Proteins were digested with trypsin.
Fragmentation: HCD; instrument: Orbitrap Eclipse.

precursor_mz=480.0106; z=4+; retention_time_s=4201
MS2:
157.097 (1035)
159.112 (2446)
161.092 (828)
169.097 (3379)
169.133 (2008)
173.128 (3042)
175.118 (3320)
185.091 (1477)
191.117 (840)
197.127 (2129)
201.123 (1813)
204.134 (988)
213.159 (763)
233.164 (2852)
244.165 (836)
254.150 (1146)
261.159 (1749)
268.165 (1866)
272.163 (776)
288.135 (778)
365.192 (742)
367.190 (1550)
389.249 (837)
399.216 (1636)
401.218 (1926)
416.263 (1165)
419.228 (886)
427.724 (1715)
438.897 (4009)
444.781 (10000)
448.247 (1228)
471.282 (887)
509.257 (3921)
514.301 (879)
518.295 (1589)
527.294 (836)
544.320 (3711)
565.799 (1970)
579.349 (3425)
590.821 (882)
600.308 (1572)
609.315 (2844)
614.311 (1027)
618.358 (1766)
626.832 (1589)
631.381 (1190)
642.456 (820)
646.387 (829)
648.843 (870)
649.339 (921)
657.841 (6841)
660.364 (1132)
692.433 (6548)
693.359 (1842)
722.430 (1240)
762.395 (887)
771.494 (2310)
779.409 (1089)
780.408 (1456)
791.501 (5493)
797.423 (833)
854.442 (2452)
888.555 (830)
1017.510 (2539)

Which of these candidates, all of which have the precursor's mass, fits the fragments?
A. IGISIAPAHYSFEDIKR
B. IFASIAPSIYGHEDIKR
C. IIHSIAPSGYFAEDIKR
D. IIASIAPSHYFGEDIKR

Answer: B (IFASIAPSIYGHEDIKR). Matched ions (b and y): 2 for A, 15 for B, 2 for C and 3 for D.

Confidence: almost certain
Peak annotations:
175.118: y1 +R
660.364: y5
797.423: y6 +H
399.216: y6^2
854.442: y7 +G
427.724: y7^2
1017.510: y8 +Y
509.257: y8^2
565.799: y9^2 +I
609.315: y10^2 +S
657.841: y11^2 +P
438.897: y11^3
693.359: y12^2 +A
261.159: b2 +IF
419.228: b4 +AS
779.409: y6-H2O
600.308: y10-H2O^2
401.218: b4-H2O
514.301: b5-H2O
233.164: a2